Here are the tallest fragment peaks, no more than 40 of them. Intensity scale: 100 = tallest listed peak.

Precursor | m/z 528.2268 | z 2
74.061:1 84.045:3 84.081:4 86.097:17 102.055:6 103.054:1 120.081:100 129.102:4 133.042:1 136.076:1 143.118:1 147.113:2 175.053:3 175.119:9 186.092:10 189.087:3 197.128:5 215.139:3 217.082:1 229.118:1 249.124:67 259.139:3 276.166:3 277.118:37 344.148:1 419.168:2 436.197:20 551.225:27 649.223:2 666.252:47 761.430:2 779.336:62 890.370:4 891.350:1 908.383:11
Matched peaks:
74.061 imm. T
84.045 imm. E-H2O
86.097 imm. L/I
102.055 imm. E
120.081 imm. F
133.042 imm. C(cam)
175.119 y1
229.118 ID internal
249.124 a2
259.139 y2-NH3
276.166 y2
277.118 b2
344.148 IDD internal
419.168 y3-NH3
436.197 y3
551.225 y4
649.223 y5-NH3
666.252 y5
779.336 y6
890.370 y7-H2O
891.350 y7-NH3
908.383 y7
Rank 1: FEIDDC(+57.02)TR
Confidence: 99%
Modified residues: carbamidomethylation on C6
Cleavages seen: 7 of 7
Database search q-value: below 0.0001

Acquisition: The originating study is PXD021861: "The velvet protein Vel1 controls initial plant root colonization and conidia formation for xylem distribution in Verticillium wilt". Species of origin: Verticillium dahliae JR2. Sample conditions: strain: JR2; material: mycelium; medium: potato dextrose medium; time: 72 h growth; extract: GFP-Trap affinity pull-down. Cleavage enzyme: trypsin. The data come from Q Exactive HF. Note that fragments of known charge are reported as if singly charged.